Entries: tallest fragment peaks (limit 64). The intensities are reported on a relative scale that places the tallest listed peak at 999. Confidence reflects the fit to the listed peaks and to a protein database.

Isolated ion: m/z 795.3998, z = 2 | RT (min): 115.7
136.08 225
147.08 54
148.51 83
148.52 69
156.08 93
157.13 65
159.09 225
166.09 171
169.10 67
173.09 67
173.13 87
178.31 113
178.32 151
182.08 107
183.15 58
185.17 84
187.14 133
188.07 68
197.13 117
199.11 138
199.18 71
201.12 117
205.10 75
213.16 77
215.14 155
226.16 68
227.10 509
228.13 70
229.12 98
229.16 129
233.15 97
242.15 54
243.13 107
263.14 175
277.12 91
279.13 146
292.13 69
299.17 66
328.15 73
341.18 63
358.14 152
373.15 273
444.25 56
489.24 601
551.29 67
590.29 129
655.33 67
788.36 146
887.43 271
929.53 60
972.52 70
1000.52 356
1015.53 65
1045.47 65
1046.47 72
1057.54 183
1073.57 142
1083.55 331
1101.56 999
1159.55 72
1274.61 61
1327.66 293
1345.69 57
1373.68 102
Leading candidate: MREIEEVLTPEML, probability 0.90
Modifications: none | Bond coverage: 5 of 12 | From protein: Kallistatin (SERPINA4, P29622) | Protein positions: 286-298 | Taxon: Homo sapiens | Observed mass: 1588.785 Da | Order not shown by the fragments: M1-E6, P10-E11, M12-L13
Assigned peaks:
136.08 225 unknown
147.08 54 unknown
148.51 83 unknown
148.52 69 unknown
156.08 93 unknown
157.13 65 unknown
159.09 225 unknown
166.09 171 unknown
169.10 67 unknown
173.09 67 unknown
173.13 87 unknown
178.31 113 unknown
178.32 151 unknown
182.08 107 unknown
183.15 58 unknown
185.17 84 unknown
187.14 133 unknown
188.07 68 unknown
197.13 117 unknown
199.11 138 unknown
199.18 71 unknown
201.12 117 unknown
205.10 75 unknown
213.16 77 unknown
215.14 155 unknown
226.16 68 unknown
227.10 509 unknown
228.13 70 unknown
229.12 98 unknown
229.16 129 unknown
233.15 97 unknown
242.15 54 unknown
243.13 107 unknown
263.14 175 y2+
277.12 91 unknown
279.13 146 unknown
292.13 69 unknown
299.17 66 unknown
328.15 73 TPE internal
341.18 63 unknown
358.14 152 PEM internal
373.15 273 unknown
444.25 56 unknown
489.24 601 y4+
551.29 67 b9++
590.29 129 y5+
655.33 67 b11-H2O++
788.36 146 b6+
887.43 271 b7+
929.53 60 unknown
972.52 70 a8+
1000.52 356 b8+
1015.53 65 unknown
1045.47 65 unknown
1046.47 72 unknown
1057.54 183 unknown
1073.57 142 a9+
1083.55 331 b9-H2O+
1101.56 999 b9+
1159.55 72 unknown
1274.61 61 unknown
1327.66 293 b11+
1345.69 57 unknown
1373.68 102 unknown

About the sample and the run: This one is from Homo sapiens. The sample was digested using chymotrypsin. MS/MS fragmentation: HCD.